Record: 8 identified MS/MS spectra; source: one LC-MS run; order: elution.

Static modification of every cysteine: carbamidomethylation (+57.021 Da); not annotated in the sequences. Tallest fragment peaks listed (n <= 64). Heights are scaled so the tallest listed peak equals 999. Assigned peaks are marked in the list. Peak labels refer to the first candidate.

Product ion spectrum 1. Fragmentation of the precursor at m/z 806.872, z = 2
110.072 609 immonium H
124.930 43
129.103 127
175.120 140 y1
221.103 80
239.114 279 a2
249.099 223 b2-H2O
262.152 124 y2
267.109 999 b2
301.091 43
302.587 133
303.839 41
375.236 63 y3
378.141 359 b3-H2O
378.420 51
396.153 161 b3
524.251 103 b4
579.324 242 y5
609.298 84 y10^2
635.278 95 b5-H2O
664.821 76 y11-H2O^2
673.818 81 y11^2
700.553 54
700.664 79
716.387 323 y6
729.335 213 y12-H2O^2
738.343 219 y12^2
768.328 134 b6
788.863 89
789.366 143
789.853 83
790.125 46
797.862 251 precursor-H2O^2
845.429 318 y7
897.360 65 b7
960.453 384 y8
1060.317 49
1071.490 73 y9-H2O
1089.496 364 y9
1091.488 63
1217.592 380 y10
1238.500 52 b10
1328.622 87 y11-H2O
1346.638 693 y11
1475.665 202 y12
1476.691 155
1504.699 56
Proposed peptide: HEEKEDEHGFISR
Posterior probability: 0.99
Theoretical neutral mass: 1611.7277 Da | Bonds covered: 11 of 12 | Residues whose order the peaks leave open: G9-F10

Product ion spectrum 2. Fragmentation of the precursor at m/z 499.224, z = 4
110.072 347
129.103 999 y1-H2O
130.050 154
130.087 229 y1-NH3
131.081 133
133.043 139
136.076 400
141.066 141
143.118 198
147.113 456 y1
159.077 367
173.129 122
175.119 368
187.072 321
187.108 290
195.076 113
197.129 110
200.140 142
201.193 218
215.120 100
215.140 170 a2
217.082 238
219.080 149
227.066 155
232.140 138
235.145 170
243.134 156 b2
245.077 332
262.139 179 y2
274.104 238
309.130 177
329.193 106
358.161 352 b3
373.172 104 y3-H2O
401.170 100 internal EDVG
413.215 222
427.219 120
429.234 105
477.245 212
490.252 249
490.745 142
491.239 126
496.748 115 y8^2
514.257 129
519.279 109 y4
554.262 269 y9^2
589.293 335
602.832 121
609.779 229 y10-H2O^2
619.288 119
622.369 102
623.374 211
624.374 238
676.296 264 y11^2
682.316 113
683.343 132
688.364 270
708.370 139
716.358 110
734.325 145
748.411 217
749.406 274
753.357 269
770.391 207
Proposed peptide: IEDVGEDEDEDTKKEDK
Posterior probability: 0.99
Theoretical neutral mass: 1992.8648 Da | Bonds covered: 8 of 16 | Residues whose order the peaks leave open: I1-E2, V4-E6, D7-E8, E10-K13, K14-E15

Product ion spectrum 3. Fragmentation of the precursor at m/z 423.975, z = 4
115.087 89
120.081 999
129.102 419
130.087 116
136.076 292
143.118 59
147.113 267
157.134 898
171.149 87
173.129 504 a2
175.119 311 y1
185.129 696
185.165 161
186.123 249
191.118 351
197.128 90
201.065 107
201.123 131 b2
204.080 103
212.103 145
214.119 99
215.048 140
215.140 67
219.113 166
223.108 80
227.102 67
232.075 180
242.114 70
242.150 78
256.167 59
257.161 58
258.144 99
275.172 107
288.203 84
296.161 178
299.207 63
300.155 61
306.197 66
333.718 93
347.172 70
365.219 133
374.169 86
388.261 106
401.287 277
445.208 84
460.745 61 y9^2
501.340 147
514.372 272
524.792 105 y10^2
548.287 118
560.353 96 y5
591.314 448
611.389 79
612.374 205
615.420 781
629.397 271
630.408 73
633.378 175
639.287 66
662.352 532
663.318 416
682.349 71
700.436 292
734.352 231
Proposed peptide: SLESDIKGDTSGTVKR
Posterior probability: 0.90
Theoretical neutral mass: 1691.8690 Da | Bonds covered: 5 of 15 | Residues whose order the peaks leave open: S1-L2, E3-I6, G8-S11, G12-K15

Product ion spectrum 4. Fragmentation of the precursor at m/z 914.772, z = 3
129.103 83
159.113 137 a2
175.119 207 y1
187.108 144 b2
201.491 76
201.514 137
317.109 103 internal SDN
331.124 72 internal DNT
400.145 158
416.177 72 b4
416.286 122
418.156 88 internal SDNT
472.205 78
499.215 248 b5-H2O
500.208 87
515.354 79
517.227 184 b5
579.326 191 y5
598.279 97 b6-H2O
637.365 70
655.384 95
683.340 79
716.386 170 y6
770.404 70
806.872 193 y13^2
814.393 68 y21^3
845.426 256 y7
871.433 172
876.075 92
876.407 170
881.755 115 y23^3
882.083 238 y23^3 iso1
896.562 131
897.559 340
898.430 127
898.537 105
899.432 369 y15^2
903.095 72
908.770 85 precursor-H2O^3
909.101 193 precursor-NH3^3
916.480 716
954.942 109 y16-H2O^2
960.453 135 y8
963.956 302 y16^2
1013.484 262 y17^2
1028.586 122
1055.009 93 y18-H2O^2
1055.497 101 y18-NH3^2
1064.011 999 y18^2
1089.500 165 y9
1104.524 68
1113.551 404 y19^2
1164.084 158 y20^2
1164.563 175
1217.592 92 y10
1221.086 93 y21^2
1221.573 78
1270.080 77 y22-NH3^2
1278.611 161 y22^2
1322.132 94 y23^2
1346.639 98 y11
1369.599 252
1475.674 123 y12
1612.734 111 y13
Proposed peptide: VSDNTVTVEGKHEEKEDEHGFISR
Posterior probability: 0.99
Theoretical neutral mass: 2741.2893 Da | Bonds covered: 19 of 23 | Residues whose order the peaks leave open: G10-K11, G20-S23

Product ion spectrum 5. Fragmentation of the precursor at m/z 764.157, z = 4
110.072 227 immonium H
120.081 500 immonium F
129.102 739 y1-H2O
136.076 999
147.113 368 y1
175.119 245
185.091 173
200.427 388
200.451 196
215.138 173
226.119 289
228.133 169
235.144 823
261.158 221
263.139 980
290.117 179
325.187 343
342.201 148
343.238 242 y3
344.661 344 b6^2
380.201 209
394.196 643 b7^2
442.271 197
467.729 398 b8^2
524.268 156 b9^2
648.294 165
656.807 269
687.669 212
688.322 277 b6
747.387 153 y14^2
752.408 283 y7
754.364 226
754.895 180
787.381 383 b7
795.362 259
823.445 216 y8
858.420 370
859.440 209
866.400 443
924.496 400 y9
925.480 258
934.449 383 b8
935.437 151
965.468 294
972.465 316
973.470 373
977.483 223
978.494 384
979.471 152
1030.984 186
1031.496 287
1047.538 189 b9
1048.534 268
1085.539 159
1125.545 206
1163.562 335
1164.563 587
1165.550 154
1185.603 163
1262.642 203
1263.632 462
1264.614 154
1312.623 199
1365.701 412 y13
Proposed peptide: ALHDHNVFLEGTLLKPNMVTAGQSHPVK
Posterior probability: 0.90
Theoretical neutral mass: 3052.5917 Da | Bonds covered: 11 of 27 | Residues whose order the peaks leave open: A1-N6, E10-L14, P16-V19, G22-H25, P26-V27

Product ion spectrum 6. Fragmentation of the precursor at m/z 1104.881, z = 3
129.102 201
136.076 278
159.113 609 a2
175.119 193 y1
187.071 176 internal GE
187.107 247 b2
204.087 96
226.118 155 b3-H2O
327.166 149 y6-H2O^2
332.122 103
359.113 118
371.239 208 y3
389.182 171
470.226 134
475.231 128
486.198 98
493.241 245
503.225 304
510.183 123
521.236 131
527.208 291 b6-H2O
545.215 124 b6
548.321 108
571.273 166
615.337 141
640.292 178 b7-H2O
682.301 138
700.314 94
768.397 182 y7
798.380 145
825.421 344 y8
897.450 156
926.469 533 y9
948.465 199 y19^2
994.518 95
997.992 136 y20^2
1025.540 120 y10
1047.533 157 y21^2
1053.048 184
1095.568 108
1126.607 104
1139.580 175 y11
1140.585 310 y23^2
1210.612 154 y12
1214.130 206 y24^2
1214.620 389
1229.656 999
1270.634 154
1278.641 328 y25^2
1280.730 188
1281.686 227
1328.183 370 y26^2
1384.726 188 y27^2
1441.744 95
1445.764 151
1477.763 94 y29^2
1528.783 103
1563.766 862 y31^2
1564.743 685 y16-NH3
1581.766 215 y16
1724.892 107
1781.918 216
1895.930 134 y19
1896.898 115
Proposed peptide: SVGDGEIVEFSVVVGEKGNEAANVTGPNGEPVR
Posterior probability: 0.99
Theoretical neutral mass: 3311.6270 Da | Bonds covered: 19 of 32 | Residues whose order the peaks leave open: S1-V2, G3-D4, G5-E6, S11-V12, G15-K17, G18-A21, P27-E30, P31-V32

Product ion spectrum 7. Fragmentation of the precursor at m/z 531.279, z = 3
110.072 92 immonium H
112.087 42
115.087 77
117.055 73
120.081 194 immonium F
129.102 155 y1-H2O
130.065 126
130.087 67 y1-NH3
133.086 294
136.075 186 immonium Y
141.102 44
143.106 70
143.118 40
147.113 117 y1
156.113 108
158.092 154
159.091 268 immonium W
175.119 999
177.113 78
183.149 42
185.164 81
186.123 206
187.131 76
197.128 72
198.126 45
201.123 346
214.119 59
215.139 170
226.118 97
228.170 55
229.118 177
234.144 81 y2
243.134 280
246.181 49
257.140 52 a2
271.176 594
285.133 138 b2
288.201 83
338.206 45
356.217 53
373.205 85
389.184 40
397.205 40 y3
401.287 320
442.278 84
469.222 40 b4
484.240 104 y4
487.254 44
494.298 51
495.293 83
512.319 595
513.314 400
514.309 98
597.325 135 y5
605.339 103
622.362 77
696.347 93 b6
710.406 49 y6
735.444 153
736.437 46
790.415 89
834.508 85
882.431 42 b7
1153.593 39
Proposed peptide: HFPSINWLISYSK
Posterior probability: 0.99
Theoretical neutral mass: 1590.8195 Da | Bonds covered: 9 of 12 | Residues whose order the peaks leave open: H1-F2, P3-S4, I5-N6

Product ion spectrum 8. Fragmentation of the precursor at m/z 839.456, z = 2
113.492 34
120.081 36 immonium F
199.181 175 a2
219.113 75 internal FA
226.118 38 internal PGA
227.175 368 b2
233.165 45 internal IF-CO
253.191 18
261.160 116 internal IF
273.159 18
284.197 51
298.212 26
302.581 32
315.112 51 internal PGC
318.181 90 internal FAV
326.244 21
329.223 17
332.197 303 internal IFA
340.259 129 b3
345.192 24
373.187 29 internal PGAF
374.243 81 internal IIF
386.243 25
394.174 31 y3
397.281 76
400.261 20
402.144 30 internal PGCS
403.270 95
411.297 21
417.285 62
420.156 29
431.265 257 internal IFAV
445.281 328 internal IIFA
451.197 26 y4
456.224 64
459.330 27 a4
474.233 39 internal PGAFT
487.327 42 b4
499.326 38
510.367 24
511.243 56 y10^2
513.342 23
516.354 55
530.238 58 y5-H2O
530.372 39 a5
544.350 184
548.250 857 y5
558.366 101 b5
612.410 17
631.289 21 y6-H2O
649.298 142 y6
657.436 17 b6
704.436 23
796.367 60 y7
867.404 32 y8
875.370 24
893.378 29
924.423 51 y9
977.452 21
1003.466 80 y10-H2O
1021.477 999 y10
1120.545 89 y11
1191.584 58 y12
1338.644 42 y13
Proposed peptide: IIIFAVPGAFTPGCSK
Posterior probability: 0.99
Theoretical neutral mass: 1676.8960 Da | Bonds covered: 12 of 15 | Residues whose order the peaks leave open: C14-K16

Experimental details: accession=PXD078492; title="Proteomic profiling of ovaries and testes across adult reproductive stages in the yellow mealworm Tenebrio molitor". The sample was obtained from Tenebrio molitor. The sample: material: ovary; time: 1 days post-eclosion. Enzyme used for proteolysis: trypsin. Spectra were acquired by HCD fragmentation; the instrument was Q Exactive HF.